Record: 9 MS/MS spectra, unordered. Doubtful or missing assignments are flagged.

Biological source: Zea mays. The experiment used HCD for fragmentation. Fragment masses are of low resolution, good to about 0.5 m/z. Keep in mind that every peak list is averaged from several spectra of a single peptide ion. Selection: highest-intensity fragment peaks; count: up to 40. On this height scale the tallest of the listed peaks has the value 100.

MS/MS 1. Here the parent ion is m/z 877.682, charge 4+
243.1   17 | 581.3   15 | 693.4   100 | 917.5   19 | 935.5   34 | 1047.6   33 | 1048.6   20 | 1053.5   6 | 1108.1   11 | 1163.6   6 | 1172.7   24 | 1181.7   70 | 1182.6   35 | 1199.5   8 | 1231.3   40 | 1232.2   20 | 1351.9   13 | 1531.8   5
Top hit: EFLWQEGHTAFANKEEADEEVLQILELYR (prob. 90%)
Calculated monoisotopic mass: 3506.6994 Da
Assignments:
mz,ion
693.4,y(5)
1047.6,y(8) +LQI
935.5,y(24) 3+
1199.5,b(10)
1531.8,b(13) +FAN
1181.7,b(20) 2+
1231.3,b(21) 2+ +V
1351.9,b(23) 2+ +LQ
917.5,y(7)-NH3
1108.1,b(19)-H2O 2+
1172.7,b(20)-H2O 2+
1048.6,y(8) 13C

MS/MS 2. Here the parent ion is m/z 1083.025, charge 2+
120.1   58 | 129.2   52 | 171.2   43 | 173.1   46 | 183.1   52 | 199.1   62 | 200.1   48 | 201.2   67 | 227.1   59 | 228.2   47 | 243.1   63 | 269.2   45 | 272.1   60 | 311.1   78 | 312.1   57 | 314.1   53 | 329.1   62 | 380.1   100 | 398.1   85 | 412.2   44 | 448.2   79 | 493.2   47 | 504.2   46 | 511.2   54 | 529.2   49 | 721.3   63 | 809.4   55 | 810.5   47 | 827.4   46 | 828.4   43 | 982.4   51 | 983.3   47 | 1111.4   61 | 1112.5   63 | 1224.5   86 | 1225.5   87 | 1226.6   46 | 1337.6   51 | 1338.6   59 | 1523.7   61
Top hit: EAQSLLNAIIEN(deam)FC(cam)IDDAK (prob. 85%); EAQSLLN(deam)AIIENFC(cam)IDDAK (prob. 15%)
Calculated monoisotopic mass: 2164.0358 Da
Assignments under the best match:
mz,ion
448.2,y(4)
721.3,y(6) +C(cam)I
1112.5,y(9) +EN(deam)F
1225.5,y(10) +I
1338.6,y(11) +I
1523.7,y(13) +NA
201.2,b(2) +EA
329.1,b(3) +Q
529.2,b(5) +SL
827.4,b(8) +LNA
183.1,b(2)-H2O
311.1,b(3)-H2O
398.1,b(4)-H2O
511.2,b(5)-H2O
809.4,b(8)-H2O
173.1,a(2)
120.1,imm F
1226.6,y(10) 13C

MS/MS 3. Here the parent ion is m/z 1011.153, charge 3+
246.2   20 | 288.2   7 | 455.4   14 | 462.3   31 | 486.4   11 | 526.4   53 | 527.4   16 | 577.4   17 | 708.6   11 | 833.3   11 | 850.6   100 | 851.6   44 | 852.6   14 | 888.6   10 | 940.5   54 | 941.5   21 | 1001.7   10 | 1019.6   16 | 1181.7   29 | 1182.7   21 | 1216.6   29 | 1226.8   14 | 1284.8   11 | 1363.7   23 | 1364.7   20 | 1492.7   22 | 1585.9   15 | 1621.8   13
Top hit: ARGVAAPLNPAYTQEEFEFYLSDSEAR (prob. 90%)
Calculated monoisotopic mass: 3030.4359 Da
Assignments:
mz,ion
246.2,y(2) +AR
462.3,y(4) +SE
577.4,y(5) +D
940.5,y(8) +YLS
1216.6,y(10) +EF
1363.7,y(11) +F
1492.7,y(12) +E
1621.8,y(13) +E
455.4,b(5)
526.4,b(6) +A
850.6,b(9) +PLN
1181.7,b(12) +PAY
1001.7,b(11)-NH3
708.6,a(8)
527.4,b(6) 13C
851.6,b(9) 13C
941.5,y(8) 13C
1182.7,b(12) 13C
1364.7,y(11) 13C

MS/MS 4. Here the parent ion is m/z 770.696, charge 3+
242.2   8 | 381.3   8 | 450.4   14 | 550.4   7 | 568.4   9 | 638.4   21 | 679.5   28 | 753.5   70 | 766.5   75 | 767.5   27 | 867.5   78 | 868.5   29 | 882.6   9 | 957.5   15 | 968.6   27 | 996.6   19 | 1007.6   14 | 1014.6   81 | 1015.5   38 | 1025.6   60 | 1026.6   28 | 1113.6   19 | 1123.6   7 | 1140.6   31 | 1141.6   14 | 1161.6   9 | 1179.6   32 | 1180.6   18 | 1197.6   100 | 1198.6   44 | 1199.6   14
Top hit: AHTASVADFGGVGDGTTSNTAAFR (prob. 98%)
Calculated monoisotopic mass: 2309.0673 Da
Assignments:
mz,ion
679.5,y(6)
766.5,y(7) +S
867.5,y(8) +T
968.6,y(9) +T
1025.6,y(10) +G
1140.6,y(11) +D
1197.6,y(12) +G
381.3,b(4)
638.4,b(7) +SVA
753.5,b(8) +D
957.5,b(10) +FG
1014.6,b(11) +G
1113.6,b(12) +V
1007.6,y(10)-H2O
1123.6,y(11)-NH3
550.4,b(6)-NH3
882.6,b(9)-H2O
996.6,b(11)-H2O
767.5,y(7) 13C
868.5,y(8) 13C
1015.5,b(11) 13C
1026.6,y(10) 13C
1141.6,y(11) 13C
1198.6,y(12) 13C

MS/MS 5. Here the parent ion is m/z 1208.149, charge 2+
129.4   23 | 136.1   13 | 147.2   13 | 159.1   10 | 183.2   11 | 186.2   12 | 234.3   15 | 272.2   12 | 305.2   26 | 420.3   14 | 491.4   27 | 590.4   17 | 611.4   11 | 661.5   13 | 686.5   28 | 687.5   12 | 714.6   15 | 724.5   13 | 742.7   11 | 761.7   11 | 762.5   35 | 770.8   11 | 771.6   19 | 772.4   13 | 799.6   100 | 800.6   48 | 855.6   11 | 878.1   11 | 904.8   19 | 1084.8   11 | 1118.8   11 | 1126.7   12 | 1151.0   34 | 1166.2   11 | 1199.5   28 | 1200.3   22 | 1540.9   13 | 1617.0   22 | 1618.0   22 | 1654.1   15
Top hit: DRTSLLLPGMQQSLITAVADASK (prob. 99%)
Calculated monoisotopic mass: 2414.2839 Da
Assignments:
mz,ion
147.2,y(1) +K
234.3,y(2) +S
305.2,y(3) +A
420.3,y(4) +D
491.4,y(5) +A
590.4,y(6) +V
661.5,y(7) +A
762.5,y(8) +T
1617.0,y(16)
1151.0,y(22) 2+
272.2,b(2) +DR
686.5,b(6)
799.6,b(7) +L
1084.8,b(10) +PGM
714.6,b(13) 2+ +QQS
1540.9,b(14) +L
1654.1,b(15) +I
878.1,b(16) 2+ +T
771.6,a(7)
1199.5,prec-H2O 2+
687.5,b(6) 13C
800.6,b(7) 13C
1618.0,y(16) 13C

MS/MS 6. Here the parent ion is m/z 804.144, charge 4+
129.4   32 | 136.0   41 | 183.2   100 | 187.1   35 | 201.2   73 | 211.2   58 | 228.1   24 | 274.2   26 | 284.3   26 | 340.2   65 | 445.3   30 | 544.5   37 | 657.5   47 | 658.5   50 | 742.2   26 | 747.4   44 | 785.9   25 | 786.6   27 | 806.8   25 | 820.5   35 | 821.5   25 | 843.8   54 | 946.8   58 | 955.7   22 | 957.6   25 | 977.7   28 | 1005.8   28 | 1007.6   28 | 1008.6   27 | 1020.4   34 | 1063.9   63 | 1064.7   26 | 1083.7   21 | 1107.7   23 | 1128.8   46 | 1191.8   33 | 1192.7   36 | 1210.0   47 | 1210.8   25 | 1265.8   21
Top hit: EVPIEVQ(deam)YESFGTYHEIYAHYLVVGNR (prob. 80%); EVPIEVQYESFGTYHEIYAHYLVVGN(deam)R (prob. 10%)
Protein match: DNA-directed RNA polymerase subunit beta' (rpoC1, P16024)
Assignments under the best match:
mz,ion
445.3,y(4)
544.5,y(5) +V
657.5,y(6) +L
820.5,y(7) +Y
957.6,y(8) +H
1191.8,y(10) +YA
785.9,y(13) 2+ +HEI
946.8,y(16) 2+ +GTY
1020.4,y(17) 2+ +F
1063.9,y(18) 2+ +S
1210.0,y(20) 2+ +YE
806.8,y(20) 3+
955.7,b(16) 2+
211.2,b(2)-H2O
201.2,a(2)

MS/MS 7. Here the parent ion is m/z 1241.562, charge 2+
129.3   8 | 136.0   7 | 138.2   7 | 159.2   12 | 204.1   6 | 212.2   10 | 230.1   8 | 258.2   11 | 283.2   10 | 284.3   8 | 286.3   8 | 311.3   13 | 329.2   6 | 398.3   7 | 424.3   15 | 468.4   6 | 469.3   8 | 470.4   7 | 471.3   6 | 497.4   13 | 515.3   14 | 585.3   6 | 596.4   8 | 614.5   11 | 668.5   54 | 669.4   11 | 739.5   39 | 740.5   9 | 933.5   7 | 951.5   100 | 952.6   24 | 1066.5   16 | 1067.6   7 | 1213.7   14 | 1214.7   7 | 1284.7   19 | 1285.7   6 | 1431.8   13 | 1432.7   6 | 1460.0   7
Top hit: AGTVWVNC(cam)YFAFDPDAPFGGYK (prob. 99%)
Calculated monoisotopic mass: 2481.1100 Da
Assignments:
mz,ion
424.3,y(4)
668.5,y(6) +PF
739.5,y(7) +A
951.5,y(9) +PD
1066.5,y(10) +D
1213.7,y(11) +F
1284.7,y(12) +A
1431.8,y(13) +F
230.1,b(3) +AGT
329.2,b(4) +V
515.3,b(5) +W
614.5,b(6) +V
933.5,y(9)-H2O
212.2,b(3)-H2O
311.3,b(4)-H2O
497.4,b(5)-H2O
596.4,b(6)-H2O
159.2,imm W
669.4,y(6) 13C
740.5,y(7) 13C
952.6,y(9) 13C
1067.6,y(10) 13C
1214.7,y(11) 13C
1285.7,y(12) 13C
1432.7,y(13) 13C

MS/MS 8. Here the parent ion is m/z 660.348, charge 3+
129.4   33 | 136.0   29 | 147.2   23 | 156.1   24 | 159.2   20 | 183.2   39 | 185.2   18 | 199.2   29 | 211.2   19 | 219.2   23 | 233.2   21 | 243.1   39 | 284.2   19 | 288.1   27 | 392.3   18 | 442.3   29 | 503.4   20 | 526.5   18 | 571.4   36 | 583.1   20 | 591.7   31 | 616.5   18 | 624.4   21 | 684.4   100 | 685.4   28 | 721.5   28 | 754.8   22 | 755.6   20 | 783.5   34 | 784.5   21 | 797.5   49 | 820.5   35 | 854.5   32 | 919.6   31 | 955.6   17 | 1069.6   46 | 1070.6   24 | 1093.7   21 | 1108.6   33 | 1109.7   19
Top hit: ARNDINVATNILLEAQSH (prob. 99%)
Calculated monoisotopic mass: 1978.0232 Da
Assignments:
mz,ion
156.1,y(1) +H
243.1,y(2) +S
442.3,y(4) +AQ
571.4,y(5) +E
797.5,y(7) +LL
783.5,b(7)
392.3,b(7) 2+
854.5,b(8) +A
955.6,b(9) +T
1069.6,b(10) +N
591.7,b(11) 2+ +I
211.2,b(2)-NH3
526.5,b(10)-H2O 2+
583.1,b(11)-H2O 2+
684.4,y(6) or b(6)
784.5,b(7) 13C
1070.6,b(10) 13C

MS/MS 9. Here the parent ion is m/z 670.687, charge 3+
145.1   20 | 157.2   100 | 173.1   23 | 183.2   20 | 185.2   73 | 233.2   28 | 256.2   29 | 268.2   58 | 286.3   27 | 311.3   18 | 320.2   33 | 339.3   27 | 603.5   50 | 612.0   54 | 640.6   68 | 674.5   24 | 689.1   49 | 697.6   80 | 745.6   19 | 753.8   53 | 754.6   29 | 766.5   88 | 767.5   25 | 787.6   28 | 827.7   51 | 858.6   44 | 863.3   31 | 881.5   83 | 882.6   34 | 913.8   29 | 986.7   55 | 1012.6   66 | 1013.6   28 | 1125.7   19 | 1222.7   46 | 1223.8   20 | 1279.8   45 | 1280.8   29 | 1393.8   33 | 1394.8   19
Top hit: ALTAFLNGPLMDYSVNRK (prob. 99%)
Calculated monoisotopic mass: 2009.0404 Da
Assignments:
mz,ion
603.5,y(5)
766.5,y(6) +Y
881.5,y(7) +D
1012.6,y(8) +M
1125.7,y(9) +L
1222.7,y(10) +P
612.0,y(10) 2+
1279.8,y(11) +G
640.6,y(11) 2+
1393.8,y(12) +N
697.6,y(12) 2+
753.8,y(13) 2+ +L
827.7,y(14) 2+ +F
863.3,y(15) 2+ +A
913.8,y(16) 2+ +T
185.2,b(2) +AL
286.3,b(3) +T
268.2,b(3)-H2O
339.3,b(4)-H2O
157.2,a(2)
767.5,y(6) 13C
882.6,y(7) 13C
1013.6,y(8) 13C
1223.8,y(10) 13C
1280.8,y(11) 13C
1394.8,y(12) 13C